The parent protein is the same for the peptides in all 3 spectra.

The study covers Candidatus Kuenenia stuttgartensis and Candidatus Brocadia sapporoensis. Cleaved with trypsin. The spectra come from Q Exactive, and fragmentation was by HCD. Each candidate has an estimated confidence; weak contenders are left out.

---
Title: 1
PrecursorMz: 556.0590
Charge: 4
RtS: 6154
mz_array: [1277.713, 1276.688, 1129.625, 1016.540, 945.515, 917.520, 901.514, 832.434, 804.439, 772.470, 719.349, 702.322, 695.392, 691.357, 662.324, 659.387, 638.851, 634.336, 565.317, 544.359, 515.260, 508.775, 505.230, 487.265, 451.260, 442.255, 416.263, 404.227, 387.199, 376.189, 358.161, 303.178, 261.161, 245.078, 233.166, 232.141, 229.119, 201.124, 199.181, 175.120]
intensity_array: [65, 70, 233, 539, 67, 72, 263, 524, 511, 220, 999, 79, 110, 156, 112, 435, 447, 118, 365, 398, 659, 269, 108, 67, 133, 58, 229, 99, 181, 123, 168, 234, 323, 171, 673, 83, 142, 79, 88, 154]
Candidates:
1. RTEQFGIIFLDEIDKIAGR, probability 99%
Ion assignments: 719.349: b6; 233.166: int. IF-28; 515.260: b4; 1016.540: y9; 832.434: b7; 804.439: a7; 638.851: y11(2+); 659.387: y6; 544.359: y5; 565.317: y10(2+); 261.161: int. IF; 508.775: y9(2+); 901.514: y8; 303.178: y3; 1129.625: y10; 416.263: y4; 772.470: y7; 387.199: b3; 245.078: int. DE; 358.161: int. LDE; 691.357: a6; 175.120: y1; 229.119: int. LD; 451.260: y8(2+); 376.189: int. FLD; 634.336: a5; 662.324: b5; 695.392: y12(2+); 505.230: int. FLDE; 232.141: y2; 201.124: int. LD-28; 702.322: b6-17; 917.520: a8; 1276.688: y11; 487.265: a4; 945.515: b8; 442.255: y8-18(2+)

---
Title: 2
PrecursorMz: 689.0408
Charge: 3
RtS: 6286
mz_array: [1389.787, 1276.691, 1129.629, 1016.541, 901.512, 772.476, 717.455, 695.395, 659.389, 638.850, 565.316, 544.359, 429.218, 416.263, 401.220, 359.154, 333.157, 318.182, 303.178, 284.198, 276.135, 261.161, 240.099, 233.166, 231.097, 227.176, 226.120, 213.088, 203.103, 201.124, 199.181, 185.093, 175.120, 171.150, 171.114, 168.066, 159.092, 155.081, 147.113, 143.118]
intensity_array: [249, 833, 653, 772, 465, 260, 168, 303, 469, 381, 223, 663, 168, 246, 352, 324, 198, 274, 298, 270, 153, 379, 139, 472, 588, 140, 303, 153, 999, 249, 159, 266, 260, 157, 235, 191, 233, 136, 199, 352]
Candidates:
1. TEQFGIIFLDEIDKIAGR, probability 99%
Ion assignments: 203.103: a2; 1276.691: y11; 1016.541: y9; 544.359: y5; 1129.629: y10; 231.097: b2; 233.166: int. IF-28; 659.389: y6; 901.512: y8; 638.850: y11(2+); 261.161: int. IF; 143.118: int. GI-28; 359.154: b3; 695.395: y12(2+); 303.178: y3; 318.182: int. FGI; 284.198: int. GII; 772.476: y7; 175.120: y1; 1389.787: y12; 416.263: y4; 171.114: int. GI; 565.316: y10(2+); 333.157: int. QFG; 199.181: int. II-28; 276.135: int. QF; 213.088: b2-18; 227.176: int. II

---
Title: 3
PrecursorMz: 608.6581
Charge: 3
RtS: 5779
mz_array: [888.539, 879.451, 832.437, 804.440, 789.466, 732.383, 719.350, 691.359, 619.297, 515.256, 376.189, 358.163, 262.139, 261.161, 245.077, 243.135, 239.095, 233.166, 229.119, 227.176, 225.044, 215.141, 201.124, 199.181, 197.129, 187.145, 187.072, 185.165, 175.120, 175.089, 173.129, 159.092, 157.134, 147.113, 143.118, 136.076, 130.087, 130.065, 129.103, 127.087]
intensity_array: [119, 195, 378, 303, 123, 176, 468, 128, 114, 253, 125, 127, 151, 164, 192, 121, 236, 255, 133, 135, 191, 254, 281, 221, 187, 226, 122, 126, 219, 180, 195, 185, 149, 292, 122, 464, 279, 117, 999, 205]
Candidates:
1. RTEQFGIIFLDEIDK, probability 99%
Ion assignments: 129.103: y1-18; 719.350: b6; 832.437: b7; 804.440: a7; 147.113: y1; 130.087: y1-17; 515.256: b4; 879.451: y7; 732.383: y6; 262.139: y2; 691.359: a6; 358.163: int. LDE; 376.189: int. FLD; 619.297: y5

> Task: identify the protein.
ATP-dependent protease ATPase subunit HslU (hslU, Q1PX11, Kuenenia stuttgartiensis).

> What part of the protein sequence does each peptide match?
RTEQFGIIFLDEIDK (253-267), RTEQFGIIFLDEIDKIAGR (253-271), TEQFGIIFLDEIDKIAGR (254-271).

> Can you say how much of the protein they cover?
Coverage 4% (19/451 residues).